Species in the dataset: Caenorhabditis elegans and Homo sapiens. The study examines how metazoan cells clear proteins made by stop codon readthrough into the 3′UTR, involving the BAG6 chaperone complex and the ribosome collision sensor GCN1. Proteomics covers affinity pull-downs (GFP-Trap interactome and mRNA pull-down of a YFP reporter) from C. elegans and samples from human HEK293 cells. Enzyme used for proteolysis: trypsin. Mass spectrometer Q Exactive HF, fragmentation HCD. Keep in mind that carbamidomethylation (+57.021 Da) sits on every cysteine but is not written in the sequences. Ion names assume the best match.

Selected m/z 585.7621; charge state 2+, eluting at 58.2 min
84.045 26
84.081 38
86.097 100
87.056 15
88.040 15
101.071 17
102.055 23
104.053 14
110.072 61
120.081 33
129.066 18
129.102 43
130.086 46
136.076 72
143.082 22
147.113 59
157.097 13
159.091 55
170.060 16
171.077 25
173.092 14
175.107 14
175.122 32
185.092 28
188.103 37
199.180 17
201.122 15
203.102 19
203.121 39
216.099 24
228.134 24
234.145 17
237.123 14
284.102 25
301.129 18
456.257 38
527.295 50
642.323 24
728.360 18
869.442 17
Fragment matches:
84.081: K-NH3 immonium
87.056: a1
104.053: M immonium
120.081: F immonium
129.102: y1-H2O
130.086: y1-NH3
136.076: Y immonium
147.113: y1
188.103: a2
216.099: b2
234.145: y2
728.360: y6-CH4SO
First choice: NTYFM[Oxidation]TYSK
Est. probability: 90%
Elemental formula: C53H75N11O17S
Precursor error: +2.8 ppm
Matched intensity: 35%
Backbone bonds with an ion: 3 of 8
From protein: Annexin (nex-3, Q27473)
Residues: 122-130
Precursor neutral mass: 1169.510 Da